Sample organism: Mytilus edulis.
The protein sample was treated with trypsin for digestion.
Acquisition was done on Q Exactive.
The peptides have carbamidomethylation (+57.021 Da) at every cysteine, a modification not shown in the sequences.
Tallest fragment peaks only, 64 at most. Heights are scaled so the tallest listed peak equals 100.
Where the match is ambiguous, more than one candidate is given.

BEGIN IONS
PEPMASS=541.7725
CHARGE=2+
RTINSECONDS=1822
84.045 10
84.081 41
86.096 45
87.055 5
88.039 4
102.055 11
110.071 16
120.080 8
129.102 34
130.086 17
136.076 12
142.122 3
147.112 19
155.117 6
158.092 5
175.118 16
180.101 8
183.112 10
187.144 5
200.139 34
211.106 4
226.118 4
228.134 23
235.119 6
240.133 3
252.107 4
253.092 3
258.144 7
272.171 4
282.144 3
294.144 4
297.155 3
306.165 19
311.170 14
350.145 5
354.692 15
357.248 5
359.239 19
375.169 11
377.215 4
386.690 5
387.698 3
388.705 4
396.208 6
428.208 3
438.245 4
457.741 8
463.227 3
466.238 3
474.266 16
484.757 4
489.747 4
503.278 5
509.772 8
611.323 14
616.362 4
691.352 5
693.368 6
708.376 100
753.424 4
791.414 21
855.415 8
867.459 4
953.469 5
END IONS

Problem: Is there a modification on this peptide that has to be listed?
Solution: Yes. Modification(s): oxidation on M3.

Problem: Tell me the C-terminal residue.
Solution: Arginine [R].

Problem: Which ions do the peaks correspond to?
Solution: 86.10 imm. L/I, 87.06 a1, 88.04 imm. D, 110.07 imm. H, 158.09 y1-NH3, 175.12 y1, 200.14 a2, 211.11 b2-NH3, 228.13 b2, 235.12 PH internal, 253.09 HD internal, 306.17 y5 2+, 311.17 b3-CH4SO, 350.15 PHD internal, 354.69 y6 2+, 359.24 y3, 375.17 b3, 396.21 y7-CH4SO 2+, 428.21 y7 2+, 463.23 PHDL internal, 474.27 y4, 509.77 p-CH4SO 2+, 611.32 y5, 691.35 y6-NH3, 708.38 y6, 791.41 y7-CH4SO, 855.42 y7

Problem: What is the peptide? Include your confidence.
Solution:
- NLM[Oxidation]PHDLAR: 99%

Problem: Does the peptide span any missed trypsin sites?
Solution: None were missed.